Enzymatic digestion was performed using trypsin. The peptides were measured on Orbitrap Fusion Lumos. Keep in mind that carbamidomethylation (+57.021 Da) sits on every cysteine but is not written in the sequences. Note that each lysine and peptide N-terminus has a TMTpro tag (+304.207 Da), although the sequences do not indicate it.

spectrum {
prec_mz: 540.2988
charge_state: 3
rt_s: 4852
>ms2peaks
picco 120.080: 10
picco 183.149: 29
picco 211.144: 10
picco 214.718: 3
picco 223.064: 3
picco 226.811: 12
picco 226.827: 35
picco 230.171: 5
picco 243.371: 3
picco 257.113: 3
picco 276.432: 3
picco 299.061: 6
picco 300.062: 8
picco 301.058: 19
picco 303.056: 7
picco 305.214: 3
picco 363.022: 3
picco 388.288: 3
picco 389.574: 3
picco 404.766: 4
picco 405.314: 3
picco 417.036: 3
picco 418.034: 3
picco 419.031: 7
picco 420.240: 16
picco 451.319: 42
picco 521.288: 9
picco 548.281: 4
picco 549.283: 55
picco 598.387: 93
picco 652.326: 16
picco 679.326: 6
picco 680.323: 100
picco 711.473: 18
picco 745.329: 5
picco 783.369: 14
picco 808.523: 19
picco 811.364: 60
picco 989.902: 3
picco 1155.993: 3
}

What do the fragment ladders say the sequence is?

The precursor appears at m/z 540.2988 with charge 3+; its neutral mass is 1617.875 Da.

Take water plus a proton (19.018) as the start and read the y series from the C-terminus:
y1 451.319: +432.301 = K(+304.21)
y2 598.387: +147.068 = F
y3 711.473: +113.086 = L/I
y4 808.523: +97.050 = P
Step from the final y ion to the whole peptide (MH+): 810.36 = residues not identified by this step

b ladder from the N-terminus, baseline proton = 1.007:
b1 420.240: +419.233 = D with the terminal +304.21
b2 549.283: +129.043 = E
b3 680.323: +131.040 = M
b4 811.364: +131.041 = M

With a calculated mass of 1617.876 Da, DEMMPIFK is the matched peptide. Telling L from I takes more than these masses.

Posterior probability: 99%
Fragment assignments: {"120.080": "imm. F", "183.149": "int PI-CO", "211.144": "int PI", "305.214": "intact tag", "404.766": "y4++", "420.240": "b1+", "451.319": "y1+", "521.288": "a2+", "549.283": "b2+", "598.387": "y2+", "652.326": "a3+", "680.323": "b3+", "711.473": "y3+", "783.369": "a4+", "808.523": "y4+", "811.364": "b4+"}